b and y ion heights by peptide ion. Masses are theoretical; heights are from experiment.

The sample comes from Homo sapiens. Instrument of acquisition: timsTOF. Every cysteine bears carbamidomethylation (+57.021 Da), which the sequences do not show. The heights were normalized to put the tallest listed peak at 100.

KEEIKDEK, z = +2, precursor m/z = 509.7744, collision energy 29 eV
{"mz": 500.271, "i": 100} <b4>
{"mz": 743.393, "i": 90} <b6>
{"mz": 258.145, "i": 58} <b2>
{"mz": 632.361, "i": 50} <y5>
{"mz": 761.404, "i": 47} <y6>
{"mz": 890.447, "i": 42} <y7>
{"mz": 872.436, "i": 41} <b7>
{"mz": 628.366, "i": 40} <b5>
{"mz": 276.155, "i": 35} <y2>

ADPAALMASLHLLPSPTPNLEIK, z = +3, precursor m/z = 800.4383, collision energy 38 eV
{"mz": 499.779, "i": 100} <y9²⁺>
{"mz": 814.467, "i": 97} <y7>
{"mz": 548.306, "i": 83} <y10²⁺>
{"mz": 284.124, "i": 82} <b3>
{"mz": 1023.077, "i": 80} <y19²⁺>
{"mz": 539.282, "i": 79} <b6>
{"mz": 829.977, "i": 76} <y15²⁺>
{"mz": 713.419, "i": 72} <y6>
{"mz": 1304.703, "i": 69} <b13>
{"mz": 987.558, "i": 66} <y18²⁺>
{"mz": 1095.604, "i": 65} <y10>
{"mz": 1107.122, "i": 65} <y21²⁺>
{"mz": 998.552, "i": 61} <y9>
{"mz": 426.198, "i": 53} <b5>
{"mz": 729.919, "i": 52} <y13²⁺>
{"mz": 931.016, "i": 50} <y17²⁺>
{"mz": 828.392, "i": 49} <b9>
{"mz": 1191.619, "i": 41} <b12>
{"mz": 670.323, "i": 35} <b7>
{"mz": 911.520, "i": 30} <y8>
{"mz": 741.360, "i": 21} <b8>
{"mz": 1321.773, "i": 21} <y12>

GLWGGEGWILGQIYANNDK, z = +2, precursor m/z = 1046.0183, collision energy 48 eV
{"mz": 724.326, "i": 100} <y6>
{"mz": 1069.547, "i": 70} <b10>
{"mz": 561.263, "i": 64} <y5>
{"mz": 956.462, "i": 58} <b9>
{"mz": 1022.490, "i": 49} <y9>
{"mz": 837.410, "i": 46} <y7>
{"mz": 490.226, "i": 43} <y4>
{"mz": 600.278, "i": 41} <b6>
{"mz": 471.235, "i": 39} <b5>
{"mz": 843.378, "i": 39} <b8>
{"mz": 1248.658, "i": 39} <y11>
{"mz": 657.299, "i": 29} <b7>
{"mz": 1135.574, "i": 27} <y10>
{"mz": 1254.627, "i": 18} <b12>
{"mz": 1434.738, "i": 18} <y12>
{"mz": 1491.759, "i": 16} <y13>

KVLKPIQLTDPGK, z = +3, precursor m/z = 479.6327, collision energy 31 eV
{"mz": 301.187, "i": 100} <y3>
{"mz": 807.545, "i": 40} <b7>
{"mz": 871.488, "i": 40} <y8>
{"mz": 968.541, "i": 33} <y9>
{"mz": 341.255, "i": 32} <b3>
{"mz": 679.487, "i": 32} <b6>
{"mz": 548.822, "i": 31} <y10²⁺>
{"mz": 1096.636, "i": 31} <y10>
{"mz": 630.346, "i": 30} <y6>
{"mz": 566.402, "i": 28} <b5>
{"mz": 204.134, "i": 27} <y2>
{"mz": 416.214, "i": 27} <y4>
{"mz": 517.262, "i": 27} <y5>
{"mz": 469.350, "i": 18} <b4>
{"mz": 758.404, "i": 13} <y7>

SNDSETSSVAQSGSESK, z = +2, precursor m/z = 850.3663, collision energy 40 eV
{"mz": 722.332, "i": 100} <y7>
{"mz": 404.141, "i": 74} <b4>
{"mz": 892.437, "i": 52} <y9>
{"mz": 533.184, "i": 50} <b5>
{"mz": 507.241, "i": 48} <y5>
{"mz": 594.273, "i": 45} <y6>
{"mz": 1066.501, "i": 45} <y11>
{"mz": 317.109, "i": 44} <b3>
{"mz": 979.469, "i": 43} <y10>
{"mz": 907.364, "i": 42} <b9>
{"mz": 793.369, "i": 41} <y8>
{"mz": 1167.549, "i": 41} <y12>
{"mz": 634.231, "i": 37} <b6>
{"mz": 721.263, "i": 29} <b7>
{"mz": 808.296, "i": 22} <b8>
{"mz": 1296.591, "i": 19} <y13>

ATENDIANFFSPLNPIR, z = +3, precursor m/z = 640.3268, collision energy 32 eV
{"mz": 796.468, "i": 100} <y7>
{"mz": 709.436, "i": 56} <y6>
{"mz": 715.326, "i": 54} <b7>
{"mz": 398.737, "i": 51} <y7²⁺>
{"mz": 829.369, "i": 41} <b8>
{"mz": 1204.647, "i": 37} <y10>
{"mz": 499.299, "i": 35} <y4>
{"mz": 355.221, "i": 35} <y6²⁺>
{"mz": 416.178, "i": 24} <b4>
{"mz": 1090.604, "i": 24} <y9>
{"mz": 809.423, "i": 23} <y14²⁺>
{"mz": 943.536, "i": 23} <y8>
{"mz": 531.205, "i": 21} <b5>
{"mz": 644.289, "i": 21} <b6>
{"mz": 385.256, "i": 19} <y3>
{"mz": 612.383, "i": 4} <y5>
{"mz": 976.437, "i": 4} <b9>

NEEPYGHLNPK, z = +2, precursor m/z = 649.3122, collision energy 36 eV
{"mz": 665.373, "i": 100} <y6>
{"mz": 244.093, "i": 56} <b2>
{"mz": 925.489, "i": 49} <y8>
{"mz": 470.188, "i": 44} <b4>
{"mz": 358.208, "i": 39} <y3>
{"mz": 373.135, "i": 32} <b3>
{"mz": 1054.459, "i": 29} <b9>
{"mz": 828.436, "i": 24} <y7>
{"mz": 471.293, "i": 22} <y4>
{"mz": 940.416, "i": 10} <b8>
{"mz": 244.166, "i": 9} <y2>
{"mz": 1054.532, "i": 8} <y9>

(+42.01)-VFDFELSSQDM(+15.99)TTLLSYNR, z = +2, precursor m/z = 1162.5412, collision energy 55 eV
{"mz": 652.341, "i": 100} <y5>
{"mz": 289.162, "i": 70} <y2>
{"mz": 539.257, "i": 68} <y4>
{"mz": 452.225, "i": 42} <y3>
{"mz": 765.425, "i": 40} <y6>
{"mz": 793.377, "i": 29} <b6>
{"mz": 680.293, "i": 27} <b5>
{"mz": 866.473, "i": 15} <y7>